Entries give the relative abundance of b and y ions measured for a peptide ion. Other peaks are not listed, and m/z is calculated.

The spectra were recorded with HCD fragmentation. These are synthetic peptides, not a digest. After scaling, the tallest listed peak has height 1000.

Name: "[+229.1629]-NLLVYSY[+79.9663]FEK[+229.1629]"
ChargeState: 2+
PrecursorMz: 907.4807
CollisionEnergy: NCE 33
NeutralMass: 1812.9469
peak_mz: [570.381,669.450,457.297,1145.512,344.213,376.276,1244.580,982.448,832.513,1357.664,652.387,505.318,895.416,919.545,1470.748,1438.686,1162.575,1309.643,573.260]
rel_int: [1000,900,740,620,540,470,370,330,280,200,180,140,110,110,100,70,40,40,10]
annotation: ["b_3","b_4","b_2","y_6","b_1","y_1","y_7","y_5","b_5","y_8","y_3","y_2","y_4","b_6","y_9","b_9","b_7","b_8","y_6++"]

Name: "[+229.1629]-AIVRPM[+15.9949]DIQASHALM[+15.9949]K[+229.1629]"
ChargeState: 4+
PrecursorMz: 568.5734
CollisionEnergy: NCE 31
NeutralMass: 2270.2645
peak_mz: [714.398,545.966,522.287,523.311,636.395,376.276,583.661,670.882,707.432,318.701,354.220,422.749,514.792,635.363,782.927,262.159,335.234,622.355,632.673]
rel_int: [1000,929,857,643,571,357,286,286,286,143,143,143,143,143,143,71,71,71,71]
annotation: ["b_11++","b_13+++","b_12+++","y_2","y_3","y_1","b_14+++","b_10++","y_4","y_3++","y_4++","y_5++","b_7++","b_9++","b_12++","y_2++","b_4++","y_9++","b_15+++"]

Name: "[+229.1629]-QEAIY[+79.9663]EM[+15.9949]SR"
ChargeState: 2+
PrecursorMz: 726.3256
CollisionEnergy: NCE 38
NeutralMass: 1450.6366
peak_mz: [358.229,487.271,671.393,175.119,558.308,262.151,914.422,1043.465,409.186,965.380,781.259,538.229,1094.422,894.343]
rel_int: [1000,980,980,860,860,670,330,330,100,60,40,30,30,20]
annotation: ["b_1","b_2","b_4","y_1","b_3","y_2","b_5","b_6","y_3","y_7","y_5","y_4","y_8","y_6"]

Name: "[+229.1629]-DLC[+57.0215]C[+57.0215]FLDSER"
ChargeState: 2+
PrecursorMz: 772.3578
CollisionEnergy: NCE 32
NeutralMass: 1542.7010
peak_mz: [391.194,1153.522,175.119,345.197,925.411,778.343,458.281,618.312,1038.495,926.404,1369.597,1086.434,506.221,619.305,1240.554,766.373,304.162]
rel_int: [1000,570,550,410,300,270,180,180,180,160,150,130,90,80,70,60,40]
annotation: ["y_3","b_7","y_1","b_1","b_5","b_4","b_2","b_3","b_6","y_7","b_9","y_8","y_4","y_5","b_8","y_6","y_2"]

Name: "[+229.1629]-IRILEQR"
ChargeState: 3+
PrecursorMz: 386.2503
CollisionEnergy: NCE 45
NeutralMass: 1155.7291
peak_mz: [175.119,250.181,343.254,303.178,545.304,432.220,658.388,306.723,363.265,499.355,407.748,427.787,612.439]
rel_int: [1000,570,470,460,350,310,160,90,80,40,30,30,30]
annotation: ["y_1","b_2++","b_1","y_2","y_4","y_3","y_5","b_3++","b_4++","b_2","y_6++","b_5++","b_3"]

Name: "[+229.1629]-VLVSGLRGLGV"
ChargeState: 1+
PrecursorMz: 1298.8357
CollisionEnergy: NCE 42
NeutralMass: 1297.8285
peak_mz: [329.239,442.323,541.391,685.445,628.423,798.529,501.314,954.630,671.420,758.452,1181.757]
rel_int: [1000,980,480,240,230,90,50,50,30,30,30]
annotation: ["b_1","b_2","b_3","b_5","b_4","b_6","y_5","b_7","y_7","y_8","b_10"]